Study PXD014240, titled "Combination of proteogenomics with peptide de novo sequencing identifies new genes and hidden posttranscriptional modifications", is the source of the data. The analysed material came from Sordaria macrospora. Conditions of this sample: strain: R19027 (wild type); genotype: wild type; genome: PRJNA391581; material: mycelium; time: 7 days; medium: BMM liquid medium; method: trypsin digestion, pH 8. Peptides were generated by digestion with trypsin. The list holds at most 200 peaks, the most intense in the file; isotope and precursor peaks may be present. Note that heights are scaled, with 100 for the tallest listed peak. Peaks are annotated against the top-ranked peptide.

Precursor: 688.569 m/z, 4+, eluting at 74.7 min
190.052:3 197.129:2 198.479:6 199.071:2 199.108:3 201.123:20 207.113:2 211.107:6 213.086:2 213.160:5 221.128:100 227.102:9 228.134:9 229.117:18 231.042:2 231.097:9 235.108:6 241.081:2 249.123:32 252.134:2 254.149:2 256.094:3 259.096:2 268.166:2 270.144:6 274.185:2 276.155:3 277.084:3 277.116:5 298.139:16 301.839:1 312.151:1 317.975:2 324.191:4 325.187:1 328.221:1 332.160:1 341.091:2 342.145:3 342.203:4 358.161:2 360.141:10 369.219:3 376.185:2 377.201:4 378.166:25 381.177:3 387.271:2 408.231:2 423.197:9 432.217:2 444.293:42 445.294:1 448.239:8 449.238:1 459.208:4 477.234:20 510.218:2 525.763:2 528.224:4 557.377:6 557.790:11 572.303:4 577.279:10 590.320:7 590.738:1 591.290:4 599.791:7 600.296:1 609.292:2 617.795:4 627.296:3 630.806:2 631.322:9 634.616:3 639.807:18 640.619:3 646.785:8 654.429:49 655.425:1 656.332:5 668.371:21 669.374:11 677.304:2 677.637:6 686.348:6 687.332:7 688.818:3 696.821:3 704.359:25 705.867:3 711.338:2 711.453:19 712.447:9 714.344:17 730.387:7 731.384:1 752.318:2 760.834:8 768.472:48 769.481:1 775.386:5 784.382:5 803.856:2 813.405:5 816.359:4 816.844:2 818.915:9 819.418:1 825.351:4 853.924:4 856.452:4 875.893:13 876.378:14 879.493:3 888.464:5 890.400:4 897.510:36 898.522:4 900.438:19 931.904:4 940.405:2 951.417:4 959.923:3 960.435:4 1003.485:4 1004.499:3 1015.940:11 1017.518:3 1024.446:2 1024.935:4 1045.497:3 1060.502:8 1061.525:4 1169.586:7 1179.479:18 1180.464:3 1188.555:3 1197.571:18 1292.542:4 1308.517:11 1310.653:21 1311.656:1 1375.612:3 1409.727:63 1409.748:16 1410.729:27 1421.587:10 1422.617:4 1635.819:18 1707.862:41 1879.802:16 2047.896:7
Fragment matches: 221.128 a2, 249.123 b2, 704.359 b6, 378.166 b3, 477.234 b4, 900.438 y8, 714.344 y6, 1879.802 y14, 1015.940 y16-NH3^2, 1308.517 y9, 577.279 y5, 1421.587 y10, 360.141 int TEE, 448.239 y4, 760.834 y11^2, 2047.896 y16, 590.320 b5, 686.348 b6-H2O, 270.144 int PAT, 813.405 y7, 784.382 b7-NH3, 825.351 y12^2, 816.359 y12-H2O^2, 459.208 int TEEV, 377.201 y3, 324.191 int EVI-H2O, 931.904 y14-NH3^2, 572.303 b5-H2O, 342.203 int EVI, 276.155 y2, 627.296 int PATEEV, 1024.446 y16^2, 816.844 y12-NH3^2, 940.405 y14^2, 752.318 y11-NH3^2, 376.185 int FEV, 358.161 int EEV, 252.134 int PAT-H2O, 449.238 a4, 325.187 int INP
Best candidate: TFEVINPATEEVIC[Glutathione]SVHEATEK
How sure: 90%
Next best: none
Mods: glutathionylation on C14
Formula: C116H183N29O44S2
Monoisotopic mass: 2750.2415 Da
Cleavages seen: 17 of 21
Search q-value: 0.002
Source protein: Aldehyde dehydrogenase (SMACR_08869, A0A8S8ZEQ2)
Neutral mass: 2750.247 Da
Order not shown by the fragments: T1-F2, P7-A8, T9-E10, E21-K22